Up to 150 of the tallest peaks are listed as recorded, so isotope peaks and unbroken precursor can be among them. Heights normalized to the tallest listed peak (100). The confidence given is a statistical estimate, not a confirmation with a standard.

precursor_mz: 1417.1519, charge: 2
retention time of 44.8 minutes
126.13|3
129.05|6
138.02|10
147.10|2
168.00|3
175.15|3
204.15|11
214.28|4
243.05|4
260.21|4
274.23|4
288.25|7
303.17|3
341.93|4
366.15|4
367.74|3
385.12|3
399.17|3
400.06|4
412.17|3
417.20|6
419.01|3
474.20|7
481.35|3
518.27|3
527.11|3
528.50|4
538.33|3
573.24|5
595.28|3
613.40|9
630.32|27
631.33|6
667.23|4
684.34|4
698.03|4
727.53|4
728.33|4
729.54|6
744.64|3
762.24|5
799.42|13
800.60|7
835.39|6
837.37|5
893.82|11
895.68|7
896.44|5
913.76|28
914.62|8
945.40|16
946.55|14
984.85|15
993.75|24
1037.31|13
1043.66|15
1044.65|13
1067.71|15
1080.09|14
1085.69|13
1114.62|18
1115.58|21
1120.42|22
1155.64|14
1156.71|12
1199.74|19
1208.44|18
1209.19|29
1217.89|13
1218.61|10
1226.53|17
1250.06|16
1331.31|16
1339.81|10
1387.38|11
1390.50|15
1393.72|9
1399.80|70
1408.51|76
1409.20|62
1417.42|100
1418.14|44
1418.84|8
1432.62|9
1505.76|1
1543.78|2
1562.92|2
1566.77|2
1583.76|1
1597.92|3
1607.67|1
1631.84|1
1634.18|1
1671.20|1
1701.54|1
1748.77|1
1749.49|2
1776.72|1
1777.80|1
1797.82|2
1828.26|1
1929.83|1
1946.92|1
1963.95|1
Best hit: FHDKRDAEDAMDAMDGAVLDGRELR
Est. probability: 0.99
Theoretical neutral mass: 2832.2919 Da
Matched intensity: 23%
Bonds covered: 10 of 24
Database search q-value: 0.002
From protein: Serine/arginine-rich splicing factor 2 (Srsf2, Q62093)
Location: 62-86
Residues whose order the peaks leave open: F1-D3, K4-R5, A7-D9, A10-D15, G16-D20
Peak assignments: 1408.51 is prec-18(2+) | 1209.19 is b22(2+) | 630.32 is y5 | 1114.62 is b9 | 1085.69 is y10 | 799.42 is b6 | 1217.89 is y22(2+) | 613.40 is y5-17 | 800.60 is b6+i | 288.25 is y2 | 631.33 is y5+i | 417.20 is y3 | 573.24 is y4 | 667.23 is b5-17 | 684.34 is b5 | 727.53 is y6-18 | 400.06 is b3 | 399.17 is y3-18 | 175.15 is y1 | 1748.77 is b15

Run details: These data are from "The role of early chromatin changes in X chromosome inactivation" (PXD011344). The sample derives from Mus musculus. The study examines the order of chromatin and transcription changes during X chromosome loss of activity, induced by doxycycline-driven Xist expression in female mouse embryonic stem cells. To find HDAC3 interaction partners, anti-FLAG immunoprecipitations from endogenously 3xFLAG-tagged HDAC3 cells were compared with untagged parental cells by label-free mass spectrometry, in five replicates each. Conditions of this sample: strain: TX1072 female embryonic stem cell line or derived clone; material: embryonic stem cell nuclear extract; extract: anti-FLAG immunoprecipitation, on-bead digest. The sample was digested using trypsin. The measurements used Orbitrap Fusion as the mass spectrometer and HCD for fragmentation. Fragment m/z values are accurate only to about 0.5.